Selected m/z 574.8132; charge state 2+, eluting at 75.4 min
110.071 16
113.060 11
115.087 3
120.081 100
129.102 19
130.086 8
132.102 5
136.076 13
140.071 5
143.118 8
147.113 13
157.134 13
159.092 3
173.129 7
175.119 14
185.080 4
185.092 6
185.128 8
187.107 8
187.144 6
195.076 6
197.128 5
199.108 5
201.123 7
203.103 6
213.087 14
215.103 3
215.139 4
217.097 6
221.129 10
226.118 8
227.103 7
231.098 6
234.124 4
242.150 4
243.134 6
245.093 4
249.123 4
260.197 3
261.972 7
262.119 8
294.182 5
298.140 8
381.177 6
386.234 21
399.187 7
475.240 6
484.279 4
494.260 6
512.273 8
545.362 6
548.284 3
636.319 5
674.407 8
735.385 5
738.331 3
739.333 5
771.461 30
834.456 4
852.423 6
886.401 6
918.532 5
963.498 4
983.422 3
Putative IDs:
1) ETFPEATIIK 0.99
Molecular formula: C53H85N11O17; Explained intensity: 46%; Bond coverage: 6 of 9; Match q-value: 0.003; From protein: NADH dehydrogenase [ubiquinone] 1 alpha subcomplex subunit 9, mitochondrial (NDUFA9, P34943); Location: 193-202; Species: Bos taurus; Residues the ladder does not order: E1-T2, A6-I8
What each peak is:
m/z 120.08: immonium F
m/z 129.10: y1-H2O
m/z 130.09: y1-NH3
m/z 147.11: y1
m/z 203.10: a2
m/z 213.09: b2-H2O
m/z 231.10: b2
m/z 260.20: y2
m/z 298.14: int PEA
m/z 386.23: y7 2+
m/z 399.19: int PEAT
m/z 512.27: int PEATI
m/z 545.36: y5
m/z 674.41: y6
m/z 771.46: y7
m/z 918.53: y8

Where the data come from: Material from Bos taurus was analysed. Limited proteolysis coupled to mass spectrometry (LiP-MS) was used to map structural changes in the rod cyclic nucleotide-gated channel when it binds calmodulin, directly in native bovine rod outer segment membranes. Membrane suspensions were incubated with increasing amounts of calmodulin (0-3 ug) and briefly digested with proteinase K (LiP), or mock-treated with water as trypsin-only controls, in quadruplicates. Proteolysis: trypsin. Mass spectrometer: Orbitrap Exploris 480. Fragmentation method: HCD.